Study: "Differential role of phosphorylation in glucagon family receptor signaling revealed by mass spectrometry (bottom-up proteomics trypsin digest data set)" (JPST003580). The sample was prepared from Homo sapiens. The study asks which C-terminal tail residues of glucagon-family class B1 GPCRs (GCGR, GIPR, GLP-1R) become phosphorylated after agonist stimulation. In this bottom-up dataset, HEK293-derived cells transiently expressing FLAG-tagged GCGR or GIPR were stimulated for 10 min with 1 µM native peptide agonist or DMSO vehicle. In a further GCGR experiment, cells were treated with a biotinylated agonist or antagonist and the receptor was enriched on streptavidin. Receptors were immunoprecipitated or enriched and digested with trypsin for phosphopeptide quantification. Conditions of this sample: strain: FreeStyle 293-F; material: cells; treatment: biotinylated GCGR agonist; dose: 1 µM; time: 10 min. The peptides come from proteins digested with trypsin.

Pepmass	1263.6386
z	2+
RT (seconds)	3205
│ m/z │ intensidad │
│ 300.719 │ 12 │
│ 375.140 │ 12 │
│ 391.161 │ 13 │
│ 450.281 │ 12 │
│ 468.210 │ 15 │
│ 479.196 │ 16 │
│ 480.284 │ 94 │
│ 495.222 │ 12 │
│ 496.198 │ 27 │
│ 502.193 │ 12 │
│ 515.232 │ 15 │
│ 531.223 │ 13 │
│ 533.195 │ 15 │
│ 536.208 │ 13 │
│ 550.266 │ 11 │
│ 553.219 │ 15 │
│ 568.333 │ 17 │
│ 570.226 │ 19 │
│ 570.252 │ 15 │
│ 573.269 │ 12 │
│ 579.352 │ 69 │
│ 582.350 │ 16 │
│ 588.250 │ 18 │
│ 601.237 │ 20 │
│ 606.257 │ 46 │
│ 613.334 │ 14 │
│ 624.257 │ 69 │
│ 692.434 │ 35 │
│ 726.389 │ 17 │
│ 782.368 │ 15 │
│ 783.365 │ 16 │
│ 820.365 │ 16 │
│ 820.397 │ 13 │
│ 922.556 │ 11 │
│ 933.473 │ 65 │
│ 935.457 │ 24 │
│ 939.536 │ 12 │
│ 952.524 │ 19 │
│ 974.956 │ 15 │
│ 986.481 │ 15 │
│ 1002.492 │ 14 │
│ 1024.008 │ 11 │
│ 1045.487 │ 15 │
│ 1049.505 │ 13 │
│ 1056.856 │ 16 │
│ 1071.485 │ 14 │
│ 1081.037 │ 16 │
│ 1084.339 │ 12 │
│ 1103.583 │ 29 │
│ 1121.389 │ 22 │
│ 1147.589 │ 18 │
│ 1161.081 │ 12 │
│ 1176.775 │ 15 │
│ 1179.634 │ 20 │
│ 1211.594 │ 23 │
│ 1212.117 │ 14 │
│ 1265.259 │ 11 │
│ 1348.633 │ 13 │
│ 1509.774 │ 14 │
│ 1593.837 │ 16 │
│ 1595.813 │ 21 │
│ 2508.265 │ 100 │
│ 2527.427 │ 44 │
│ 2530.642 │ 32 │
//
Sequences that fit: {"AYSSSQPVISAQEQETQIVLYGK": "90%"}
PTMs: none | Calculated mass: 2525.2649 Da | Precursor mass error: -0.9 ppm | Bonds covered: 8 of 22 | Taxon: Homo sapiens | Neutral mass: 2525.263 Da
Peak identities:
- 391.161: b4-H2O
- 468.210: a5
- 480.284: y4
- 496.198: b5
- 579.352: y5
- 606.257: b6-H2O
- 624.257: b6
- 692.434: y6
- 820.397: b8
- 933.473: b9
- 1002.492: b10-H2O
- 1348.633: b13
- 1593.837: y14